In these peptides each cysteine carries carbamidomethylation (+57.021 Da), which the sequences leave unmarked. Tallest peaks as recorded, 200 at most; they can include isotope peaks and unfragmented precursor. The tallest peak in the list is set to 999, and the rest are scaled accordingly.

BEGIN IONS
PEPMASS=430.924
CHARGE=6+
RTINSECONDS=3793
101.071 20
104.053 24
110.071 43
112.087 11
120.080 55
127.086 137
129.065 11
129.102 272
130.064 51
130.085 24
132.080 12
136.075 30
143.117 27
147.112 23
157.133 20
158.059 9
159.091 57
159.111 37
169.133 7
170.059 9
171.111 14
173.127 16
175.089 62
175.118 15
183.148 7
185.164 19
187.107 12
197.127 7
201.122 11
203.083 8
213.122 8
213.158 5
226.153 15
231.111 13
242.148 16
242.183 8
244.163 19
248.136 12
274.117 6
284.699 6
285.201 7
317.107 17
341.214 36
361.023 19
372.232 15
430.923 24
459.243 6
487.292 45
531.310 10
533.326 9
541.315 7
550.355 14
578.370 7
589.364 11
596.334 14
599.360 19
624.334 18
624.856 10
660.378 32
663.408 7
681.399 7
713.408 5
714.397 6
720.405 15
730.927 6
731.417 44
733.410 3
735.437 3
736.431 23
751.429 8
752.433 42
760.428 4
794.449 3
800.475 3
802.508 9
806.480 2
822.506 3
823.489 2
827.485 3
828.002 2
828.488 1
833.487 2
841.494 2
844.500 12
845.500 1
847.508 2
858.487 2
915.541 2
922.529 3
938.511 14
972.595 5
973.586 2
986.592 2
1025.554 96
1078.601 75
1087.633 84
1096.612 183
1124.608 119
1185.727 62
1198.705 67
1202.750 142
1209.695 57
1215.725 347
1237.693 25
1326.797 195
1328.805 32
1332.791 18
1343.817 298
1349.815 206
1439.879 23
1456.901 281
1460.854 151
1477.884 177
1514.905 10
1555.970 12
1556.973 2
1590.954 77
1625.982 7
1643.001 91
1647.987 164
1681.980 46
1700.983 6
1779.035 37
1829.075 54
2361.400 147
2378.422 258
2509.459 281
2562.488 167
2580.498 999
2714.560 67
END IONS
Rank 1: AMKRHKWSVLKSRKLAYRPPK (confident)
Modifications: none
Chemical formula: C118H198N38O25S
Backbone bonds with an ion: 16 of 20
Taxon: Mus musculus
Precursor neutral mass: 2579.500 Da
Residues the ladder does not order: K3-H5, S12-R13, Y17-R18
Matched peaks: precursor (2580.498), y10 (1215.725), y11 (1343.817), y20 (2509.459), y12 (1456.901), y1-H2O (129.102), y19 (2378.422), y11-NH3 (1326.797), a9 (1096.612), y19-NH3 (2361.400), b9 (1124.608), y14 (1643.001), y10-NH3 (1198.705), a2 (175.089), imm W (159.091), a10 (1209.695), y15 (1829.075), y6 (731.417), imm H (110.071), b6 (752.433), internal SV-CO (159.111), y3 (341.214), y5 (660.378), imm Y (136.075), b10 (1237.693), imm M (104.053), y1-NH3 (130.085), precursor 6+ (430.923), y12-NH3 (1439.879), y1 (147.112), y10-H2O 2+ (599.360), internal VL-CO (185.164), y2 (244.163), b5 (624.334), y2-H2O (226.153), internal KSR (372.232), y3 2+ (171.111), internal KRHK (550.355), b7 (938.511), y13 (1555.970), internal SV (187.107), y7 (844.500), imm R-NH3 (112.087), b2 (203.083), internal LK (242.183), y11-H2O 2+ (663.408), internal KR (285.201), y14-NH3 (1625.982), internal WS (274.117), internal VL (213.158), y8 (972.595), y13 M+1 (1556.973), y7 M+1 (845.500)

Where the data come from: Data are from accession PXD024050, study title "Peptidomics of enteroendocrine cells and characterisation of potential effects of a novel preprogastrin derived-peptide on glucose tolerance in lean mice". The analysed material came from Mus musculus. Was there a digestion step? No, the peptides were measured without protease treatment. Data acquired on Q Exactive.